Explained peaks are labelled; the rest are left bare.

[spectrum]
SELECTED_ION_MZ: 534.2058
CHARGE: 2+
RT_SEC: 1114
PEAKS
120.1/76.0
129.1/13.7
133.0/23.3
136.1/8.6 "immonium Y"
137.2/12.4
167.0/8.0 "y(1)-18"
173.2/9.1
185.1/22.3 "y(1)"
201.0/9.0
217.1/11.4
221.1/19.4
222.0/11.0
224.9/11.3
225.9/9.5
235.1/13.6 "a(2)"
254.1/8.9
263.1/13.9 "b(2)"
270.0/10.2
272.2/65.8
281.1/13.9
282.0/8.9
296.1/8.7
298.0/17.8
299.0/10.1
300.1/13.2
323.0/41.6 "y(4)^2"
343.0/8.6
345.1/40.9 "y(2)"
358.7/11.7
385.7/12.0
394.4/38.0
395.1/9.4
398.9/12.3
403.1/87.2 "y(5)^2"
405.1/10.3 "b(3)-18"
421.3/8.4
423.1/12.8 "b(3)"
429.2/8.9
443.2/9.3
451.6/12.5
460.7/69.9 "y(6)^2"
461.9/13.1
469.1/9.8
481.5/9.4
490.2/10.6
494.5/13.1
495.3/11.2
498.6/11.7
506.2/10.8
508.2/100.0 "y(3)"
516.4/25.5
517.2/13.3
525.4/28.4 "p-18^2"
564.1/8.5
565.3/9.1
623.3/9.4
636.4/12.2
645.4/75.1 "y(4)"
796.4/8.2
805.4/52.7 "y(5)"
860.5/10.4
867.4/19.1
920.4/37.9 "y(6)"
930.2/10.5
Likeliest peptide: FDC(cam)HYC(cam)R(+10) (very strong)
Elemental formula: C38[13C]6H60N10[15N]4O13S2
Bonds covered: 6 of 6
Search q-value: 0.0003
Protein match: Four and a half LIM domains protein 1 (FHL1, Q13642)
Position in protein: 5-11
Organism: Homo sapiens
Stretches of unproven order: none

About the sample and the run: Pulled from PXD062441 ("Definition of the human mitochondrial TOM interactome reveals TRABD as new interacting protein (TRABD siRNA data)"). This sample is of Homo sapiens origin. Experimental condition: strain: HEK293 Flp-In T-REx; material: whole cell lysate; medium: SILAC DMEM high glucose with 10% dialyzed FBS; time: 72 h after siRNA transfection; silac mix: TRABD siRNA versus non-targeting siRNA. Digestion protease: trypsin. The instrument was Orbitrap Ascend, and the fragmentation method was HCD. Fragment m/z values are accurate only to about 0.5.